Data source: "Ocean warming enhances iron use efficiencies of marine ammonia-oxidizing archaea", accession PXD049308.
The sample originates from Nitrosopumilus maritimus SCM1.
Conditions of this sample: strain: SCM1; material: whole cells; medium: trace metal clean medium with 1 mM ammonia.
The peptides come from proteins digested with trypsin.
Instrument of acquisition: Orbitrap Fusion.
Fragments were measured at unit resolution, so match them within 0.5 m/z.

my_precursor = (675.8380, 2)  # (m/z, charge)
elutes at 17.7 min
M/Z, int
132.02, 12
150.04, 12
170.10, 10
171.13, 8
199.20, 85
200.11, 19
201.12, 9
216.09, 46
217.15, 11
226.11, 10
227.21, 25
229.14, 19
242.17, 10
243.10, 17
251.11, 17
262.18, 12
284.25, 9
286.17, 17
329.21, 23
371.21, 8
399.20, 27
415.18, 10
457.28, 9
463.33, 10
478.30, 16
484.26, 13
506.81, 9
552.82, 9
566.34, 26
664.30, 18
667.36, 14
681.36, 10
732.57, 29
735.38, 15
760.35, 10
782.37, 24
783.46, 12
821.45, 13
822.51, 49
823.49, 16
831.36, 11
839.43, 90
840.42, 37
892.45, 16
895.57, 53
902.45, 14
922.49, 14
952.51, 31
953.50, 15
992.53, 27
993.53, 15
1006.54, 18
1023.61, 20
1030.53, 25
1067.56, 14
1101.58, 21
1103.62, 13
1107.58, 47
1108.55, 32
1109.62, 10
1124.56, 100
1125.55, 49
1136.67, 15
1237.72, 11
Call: IIGDIGTDGGNYR
How sure: 99%
Other possibilities: none
Mods: none | Precursor error: +2.9 ppm | Cleavages seen: 8 of 12 | Species: Nitrosopumilus maritimus
Peak annotations: [(199.20, "a2"), (227.21, "b2"), (284.25, "b3"), (371.21, "a4"), (399.20, "b4"), (566.34, "y5"), (664.30, "y6-NH3"), (681.36, "y6"), (782.37, "y7"), (783.46, "y7 iso1"), (821.45, "y8-H2O"), (839.43, "y8"), (840.42, "y8 iso1"), (952.51, "y9"), (953.50, "y9 iso1"), (1067.56, "y10"), (1124.56, "y11"), (1125.55, "y11 iso1"), (1237.72, "y12")]